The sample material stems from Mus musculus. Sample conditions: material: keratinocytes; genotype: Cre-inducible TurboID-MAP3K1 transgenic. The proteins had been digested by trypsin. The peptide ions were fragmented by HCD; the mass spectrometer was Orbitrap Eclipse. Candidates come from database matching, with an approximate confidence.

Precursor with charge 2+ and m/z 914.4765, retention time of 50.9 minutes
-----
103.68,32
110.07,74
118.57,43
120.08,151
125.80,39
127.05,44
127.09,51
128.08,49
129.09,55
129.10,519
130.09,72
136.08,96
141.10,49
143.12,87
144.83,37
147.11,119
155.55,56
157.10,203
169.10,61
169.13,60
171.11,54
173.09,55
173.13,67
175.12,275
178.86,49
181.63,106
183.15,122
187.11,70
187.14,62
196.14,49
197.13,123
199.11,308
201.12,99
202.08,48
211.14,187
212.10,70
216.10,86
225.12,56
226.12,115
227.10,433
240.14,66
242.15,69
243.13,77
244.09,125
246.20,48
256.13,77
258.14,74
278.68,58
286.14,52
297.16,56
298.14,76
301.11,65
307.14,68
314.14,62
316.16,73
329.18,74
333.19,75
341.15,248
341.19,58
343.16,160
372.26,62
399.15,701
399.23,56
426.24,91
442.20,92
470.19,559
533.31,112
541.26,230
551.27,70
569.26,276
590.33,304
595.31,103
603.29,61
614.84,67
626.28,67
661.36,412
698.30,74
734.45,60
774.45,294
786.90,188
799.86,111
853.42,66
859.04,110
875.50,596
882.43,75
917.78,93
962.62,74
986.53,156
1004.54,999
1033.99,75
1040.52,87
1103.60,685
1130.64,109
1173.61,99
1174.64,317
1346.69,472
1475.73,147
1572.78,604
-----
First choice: GVVPED(cam)AVETLAGSLGTR
Est. probability: 90%
Mods: carbamidomethylation on D6 | Formula: C77H130N22O29 | Error: +0.6 ppm | Share of listed intensity explained: 67% | Bond coverage: 14 of 17 | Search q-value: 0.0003 | Protein match: Calpastatin (Cast, P51125) | Protein positions: 505-522 | Organism: Mus musculus | Neutral mass: 1826.938 Da
Fragment assignments:
- y1, 175.12
- y3, 333.19
- y5, 533.31
- y6, 590.33
- y7, 661.36
- y8, 774.45
- y9, 875.50
- y10, 1004.54
- y11, 1103.60
- y12, 1174.64
- y13, 1346.69
- y14, 1475.73
- y15, 1572.78
- y15 2+, 786.90
- b2, 157.10
- y3-NH3, 316.16
- y10-H2O, 986.53
- a2, 129.10
- internal AV-CO, 143.12
- internal VP-CO, 169.13
- internal AV, 171.11
- internal SL-CO, 173.13
- internal VP, 197.13
- internal PE-CO, 199.11
- internal SL, 201.12
- internal AGS, 216.10
- internal PE, 227.10
- internal GSL-H2O, 240.14
- internal LAG, 242.15
- internal D(cam)A, 244.09
- internal GSL, 258.14
- internal LAGS, 329.18
- internal D(cam)AV, 343.16
- internal PED(cam), 399.15
- internal PED(cam)A, 470.19
- internal PED(cam)AV, 569.26
- internal PED(cam)AVE, 698.30